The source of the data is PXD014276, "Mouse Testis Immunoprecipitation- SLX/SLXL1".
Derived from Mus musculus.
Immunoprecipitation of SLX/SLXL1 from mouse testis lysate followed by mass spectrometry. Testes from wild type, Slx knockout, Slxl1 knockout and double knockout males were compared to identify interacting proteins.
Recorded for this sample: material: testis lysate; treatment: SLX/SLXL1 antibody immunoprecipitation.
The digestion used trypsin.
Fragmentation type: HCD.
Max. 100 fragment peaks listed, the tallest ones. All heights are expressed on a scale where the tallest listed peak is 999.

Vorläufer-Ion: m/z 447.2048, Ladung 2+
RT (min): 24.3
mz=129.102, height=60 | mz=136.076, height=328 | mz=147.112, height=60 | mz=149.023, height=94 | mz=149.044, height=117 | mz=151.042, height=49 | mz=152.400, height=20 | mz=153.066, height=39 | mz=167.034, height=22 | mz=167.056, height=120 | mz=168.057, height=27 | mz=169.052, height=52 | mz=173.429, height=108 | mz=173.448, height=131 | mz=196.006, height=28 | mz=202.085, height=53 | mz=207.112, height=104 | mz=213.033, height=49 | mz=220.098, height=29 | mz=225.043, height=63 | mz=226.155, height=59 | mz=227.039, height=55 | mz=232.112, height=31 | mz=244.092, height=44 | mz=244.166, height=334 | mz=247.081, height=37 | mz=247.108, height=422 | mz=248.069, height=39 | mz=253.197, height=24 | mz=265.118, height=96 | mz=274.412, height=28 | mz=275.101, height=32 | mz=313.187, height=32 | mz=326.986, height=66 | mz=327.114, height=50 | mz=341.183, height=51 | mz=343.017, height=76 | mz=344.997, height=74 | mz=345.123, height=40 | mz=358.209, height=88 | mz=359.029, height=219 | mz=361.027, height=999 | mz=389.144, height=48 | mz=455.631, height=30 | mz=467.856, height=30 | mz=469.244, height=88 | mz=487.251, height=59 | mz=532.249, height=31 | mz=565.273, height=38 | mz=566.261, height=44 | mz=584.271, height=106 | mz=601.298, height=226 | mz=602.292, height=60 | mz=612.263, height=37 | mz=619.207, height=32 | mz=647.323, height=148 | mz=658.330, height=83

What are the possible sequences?
EYNENPK
Certainty: confident
Runners-up: none found

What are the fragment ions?
129.102 (y1-H2O), 136.076 (imm Y), 147.112 (y1), 226.155 (y2-H2O), 244.166 (y2), 265.118 (a2), 275.101 (b2-H2O), 341.183 (y3-NH3), 358.209 (y3), 389.144 (b3-H2O), 469.244 (y4-H2O), 487.251 (y4), 584.271 (y5-NH3), 601.298 (y5)

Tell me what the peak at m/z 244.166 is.
That peak, m/z 244.166, is y2: the last 2 residues (PK), charge 1+.

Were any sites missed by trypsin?
Count: 0.

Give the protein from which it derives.
X-linked retinitis pigmentosa GTPase regulator (Rpgr, Q9R0X5), residues 897 to 903.

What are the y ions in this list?
y1, y2, y3, y4 and y5.